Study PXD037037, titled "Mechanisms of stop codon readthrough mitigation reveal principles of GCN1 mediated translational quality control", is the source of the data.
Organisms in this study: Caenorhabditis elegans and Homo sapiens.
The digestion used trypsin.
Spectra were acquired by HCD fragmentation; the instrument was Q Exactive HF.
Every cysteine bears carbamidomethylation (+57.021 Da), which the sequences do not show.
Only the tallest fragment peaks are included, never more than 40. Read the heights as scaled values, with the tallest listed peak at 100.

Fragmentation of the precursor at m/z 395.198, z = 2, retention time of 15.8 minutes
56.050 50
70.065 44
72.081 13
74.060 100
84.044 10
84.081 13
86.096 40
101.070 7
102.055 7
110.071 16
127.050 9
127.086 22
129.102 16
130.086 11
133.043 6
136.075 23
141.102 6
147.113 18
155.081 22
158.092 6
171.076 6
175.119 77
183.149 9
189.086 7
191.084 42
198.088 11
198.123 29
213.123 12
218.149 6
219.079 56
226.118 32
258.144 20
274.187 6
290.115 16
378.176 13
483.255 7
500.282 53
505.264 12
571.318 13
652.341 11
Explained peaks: 175.119 = y1+; 500.282 = y4+; 571.318 = y5+; 219.079 = b2+; 290.115 = b3+; 158.092 = y1-NH3+; 483.255 = y4-NH3+; 155.081 = b2-CH4SO+; 226.118 = b3-CH4SO+; 191.084 = a2+; 70.065 = imm. P; 86.096 = imm. L/I
Possible identities:
* M[Oxidation]AAPIDR (confidence 98%)
Formula: C32H56N10O11S
Monoisotopic mass: 788.3851 Da
Explained intensity: 46%
Cleavages seen: 3 of 6
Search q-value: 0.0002
Protein match: Heterogeneous nuclear ribonucleoprotein M (HNRNPM, P52272)
Residues: 497-503
Species: Homo sapiens
Neutral mass: 788.381 Da
Residues whose order the peaks leave open: M1-A2, P4-D6